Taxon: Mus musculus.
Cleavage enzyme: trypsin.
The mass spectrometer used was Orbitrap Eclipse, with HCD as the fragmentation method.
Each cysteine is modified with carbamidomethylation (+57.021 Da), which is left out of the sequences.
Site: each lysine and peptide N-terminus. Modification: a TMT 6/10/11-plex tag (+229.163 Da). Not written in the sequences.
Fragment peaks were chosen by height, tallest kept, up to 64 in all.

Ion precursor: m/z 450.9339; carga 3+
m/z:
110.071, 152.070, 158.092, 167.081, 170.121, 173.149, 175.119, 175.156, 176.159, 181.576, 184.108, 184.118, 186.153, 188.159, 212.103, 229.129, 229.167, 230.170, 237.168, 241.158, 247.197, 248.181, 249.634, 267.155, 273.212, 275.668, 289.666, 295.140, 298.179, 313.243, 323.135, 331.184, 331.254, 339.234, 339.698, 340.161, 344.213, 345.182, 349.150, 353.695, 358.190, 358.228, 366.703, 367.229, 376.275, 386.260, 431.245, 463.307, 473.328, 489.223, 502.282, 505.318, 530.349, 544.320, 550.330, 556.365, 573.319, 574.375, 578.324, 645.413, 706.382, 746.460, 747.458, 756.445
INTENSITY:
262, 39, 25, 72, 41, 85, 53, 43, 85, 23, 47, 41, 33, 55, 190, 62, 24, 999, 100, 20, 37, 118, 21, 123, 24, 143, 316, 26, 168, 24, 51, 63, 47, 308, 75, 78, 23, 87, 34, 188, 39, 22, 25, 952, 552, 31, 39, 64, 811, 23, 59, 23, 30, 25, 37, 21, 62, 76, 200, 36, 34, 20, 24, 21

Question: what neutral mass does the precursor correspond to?
The calculation (m/z − 1.00728) × 3 returns 1349.780 Da.

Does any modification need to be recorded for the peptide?
Nope.

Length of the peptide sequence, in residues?
8 residues in total.

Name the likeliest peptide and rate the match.
HPNQATPK
Reliability: confident, 99%

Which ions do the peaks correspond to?
110.071,imm. H
184.108,int(PN-CO)
184.118,b(1)++
212.103,int(PN)
230.170,intact tag
237.168,y(2)++
289.666,b(3)++
339.234,a(1)
340.161,int(PNQ)
345.182,b(4)-NH3++
353.695,b(4)++
367.229,b(1)
376.275,y(1)
473.328,y(2)
550.330,a(3)
556.365,y(3)-H2O
574.375,y(3)
578.324,b(3)
645.413,y(4)
706.382,b(4)
756.445,y(5)-NH3

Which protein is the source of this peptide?
Enhancer of mRNA-decapping protein 3 (Edc3, Q8K2D3), residues 168 to 175.

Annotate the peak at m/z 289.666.
The ion b(3)++ gives the peak at m/z 289.666; it corresponds to the first 3 residues (HPN), charge 2+.

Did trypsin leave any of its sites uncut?
No.